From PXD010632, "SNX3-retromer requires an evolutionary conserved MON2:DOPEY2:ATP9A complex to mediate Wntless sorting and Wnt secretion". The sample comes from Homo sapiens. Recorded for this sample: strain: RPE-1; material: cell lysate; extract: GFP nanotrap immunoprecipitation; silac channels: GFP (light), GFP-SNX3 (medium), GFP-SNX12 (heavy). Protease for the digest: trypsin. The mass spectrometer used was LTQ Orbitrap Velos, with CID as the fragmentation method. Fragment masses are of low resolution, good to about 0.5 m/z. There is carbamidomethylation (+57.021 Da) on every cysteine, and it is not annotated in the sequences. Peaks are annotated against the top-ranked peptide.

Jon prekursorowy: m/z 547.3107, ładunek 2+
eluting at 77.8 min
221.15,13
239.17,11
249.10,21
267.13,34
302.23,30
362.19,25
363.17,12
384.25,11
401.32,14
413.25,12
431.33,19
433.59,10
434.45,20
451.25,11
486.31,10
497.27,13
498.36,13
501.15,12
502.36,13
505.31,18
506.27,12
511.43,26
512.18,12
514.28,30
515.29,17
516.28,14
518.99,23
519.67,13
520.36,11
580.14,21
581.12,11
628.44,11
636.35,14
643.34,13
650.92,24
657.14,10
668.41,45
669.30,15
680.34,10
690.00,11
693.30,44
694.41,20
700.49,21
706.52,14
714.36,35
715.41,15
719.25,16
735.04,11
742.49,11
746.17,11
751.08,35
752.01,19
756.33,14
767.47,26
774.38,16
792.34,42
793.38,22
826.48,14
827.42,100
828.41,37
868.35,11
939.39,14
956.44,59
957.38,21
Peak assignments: {"y_2": 302.23, "y_3": 401.32, "y_4": 514.28, "y_5": 643.34, "y_6": 714.36, "y_7": 827.42, "y_8": 956.44, "b_2": 267.13, "b_4": 451.25, "b_5": 580.14, "b_6": 693.30, "b_7": 792.34, "b_8": 939.39, "y_4-NH3": 497.27, "b_2-H2O": 249.10, "b_3-H2O": 362.19, "b_7-H2O": 774.38, "b_5 13C": 581.12, "b_6 13C": 694.41, "y_6 13C": 715.41, "b_7 13C": 793.38, "y_7 13C": 828.41, "y_8 13C": 957.38}
Candidate: HELAEIVFK(+8) [confident, 99%]
PTMs: a heavy SILAC label on K9; Molecular formula: C45[13C]6H80N10[15N]2O14; Intensity explained: 50%; Bond coverage: 8 of 8; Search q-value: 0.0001; Protein match: Small ribosomal subunit protein uS17m (MRPS17, Q9Y2R5); Location: 79-87; Taxon: Homo sapiens; Precursor neutral mass: 1092.607 Da; Stretches of unproven order: none